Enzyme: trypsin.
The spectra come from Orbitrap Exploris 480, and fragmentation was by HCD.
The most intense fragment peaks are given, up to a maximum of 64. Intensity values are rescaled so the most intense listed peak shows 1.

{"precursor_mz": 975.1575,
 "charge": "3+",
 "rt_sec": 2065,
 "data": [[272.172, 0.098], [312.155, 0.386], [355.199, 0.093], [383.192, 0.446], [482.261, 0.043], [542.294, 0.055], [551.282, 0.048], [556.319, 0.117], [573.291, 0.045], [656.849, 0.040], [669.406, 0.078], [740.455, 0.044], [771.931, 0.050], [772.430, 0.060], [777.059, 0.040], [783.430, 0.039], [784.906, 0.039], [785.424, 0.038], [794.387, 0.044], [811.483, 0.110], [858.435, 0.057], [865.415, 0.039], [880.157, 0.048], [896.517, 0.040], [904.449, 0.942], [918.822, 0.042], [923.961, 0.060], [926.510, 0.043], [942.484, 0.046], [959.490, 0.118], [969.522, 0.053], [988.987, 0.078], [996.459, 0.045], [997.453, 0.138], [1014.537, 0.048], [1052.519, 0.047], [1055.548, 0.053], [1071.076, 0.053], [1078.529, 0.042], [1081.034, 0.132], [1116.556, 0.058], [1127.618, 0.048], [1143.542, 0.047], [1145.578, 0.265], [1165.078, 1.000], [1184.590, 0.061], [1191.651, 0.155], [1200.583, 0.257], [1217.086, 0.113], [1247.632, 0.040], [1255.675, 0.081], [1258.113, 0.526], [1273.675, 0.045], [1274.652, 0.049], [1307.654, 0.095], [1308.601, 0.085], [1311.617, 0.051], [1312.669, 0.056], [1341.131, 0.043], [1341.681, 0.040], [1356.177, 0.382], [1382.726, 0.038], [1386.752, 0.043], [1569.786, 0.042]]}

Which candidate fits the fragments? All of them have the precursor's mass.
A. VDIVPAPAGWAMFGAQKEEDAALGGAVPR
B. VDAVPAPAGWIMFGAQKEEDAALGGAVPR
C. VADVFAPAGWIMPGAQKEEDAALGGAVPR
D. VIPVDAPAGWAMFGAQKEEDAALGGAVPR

Answer: D, VIPVDAPAGWAMFGAQKEEDAALGGAVPR. b and y ions matched in the spectrum: 19 for A, 14 for B, 11 for C and 22 for D.

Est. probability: 90%
Matched peaks:
| m/z | ion |
|---|---|
| 272.17 | y2 |
| 312.16 | int PVD |
| 383.19 | int PVDA |
| 551.28 | int PVDAPA |
| 556.32 | y6 |
| 656.85 | y13^2 |
| 669.41 | y7 |
| 740.46 | y8 |
| 784.91 | y16^2 |
| 811.48 | y9 |
| 858.44 | y17^2 |
| 904.45 | y27^3 |
| 923.96 | y18^2 |
| 926.51 | y10 |
| 959.49 | y19^2 |
| 1052.52 | y20^2 |
| 1055.55 | y11 |
| 1081.03 | y21^2 |
| 1116.56 | y22^2 |
| 1165.08 | y23^2 |
| 1184.59 | y12 |
| 1200.58 | y24^2 |
| 1258.11 | y25^2 |
| 1307.65 | y26^2 |
| 1312.67 | y13 |
| 1356.18 | y27^2 |